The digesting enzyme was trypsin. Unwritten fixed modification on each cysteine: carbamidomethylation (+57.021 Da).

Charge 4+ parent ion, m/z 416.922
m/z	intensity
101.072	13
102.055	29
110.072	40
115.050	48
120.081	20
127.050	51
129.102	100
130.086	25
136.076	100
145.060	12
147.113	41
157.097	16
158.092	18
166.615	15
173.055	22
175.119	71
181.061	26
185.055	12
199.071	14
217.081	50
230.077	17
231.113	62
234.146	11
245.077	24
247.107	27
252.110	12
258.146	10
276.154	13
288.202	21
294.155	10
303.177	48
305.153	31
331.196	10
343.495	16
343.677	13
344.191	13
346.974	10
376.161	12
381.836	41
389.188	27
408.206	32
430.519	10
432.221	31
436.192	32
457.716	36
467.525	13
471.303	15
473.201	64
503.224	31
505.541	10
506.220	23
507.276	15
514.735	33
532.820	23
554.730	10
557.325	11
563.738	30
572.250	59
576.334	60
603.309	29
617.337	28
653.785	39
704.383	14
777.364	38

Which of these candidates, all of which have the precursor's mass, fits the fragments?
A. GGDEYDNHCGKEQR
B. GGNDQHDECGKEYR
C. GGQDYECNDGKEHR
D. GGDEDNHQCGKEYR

Option A. The counts of b and y ions that match are 15 for A, 2 for B, 2 for C and 5 for D.

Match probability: 99%
Fragment ions:
175.119 y(1)
303.177 y(2)
432.221 y(3)
617.337 y(5)
777.364 y(6)
389.188 y(6)^2+
457.716 y(7)^2+
514.735 y(8)^2+
343.495 y(8)^3+
572.250 y(9)^2+
381.836 y(9)^3+
653.785 y(10)^2+
436.192 y(10)^3+
115.050 b(2)
230.077 b(3)
158.092 y(1)-17
506.220 y(8)-17^2+
563.738 y(9)-17^2+
145.060 GD-28 internal
173.055 GD internal
217.081 DE-28 internal
245.077 DE internal
252.110 NH internal
258.146 KE internal
101.072 immonium Q
102.055 immonium E
110.072 immonium H
136.076 immonium Y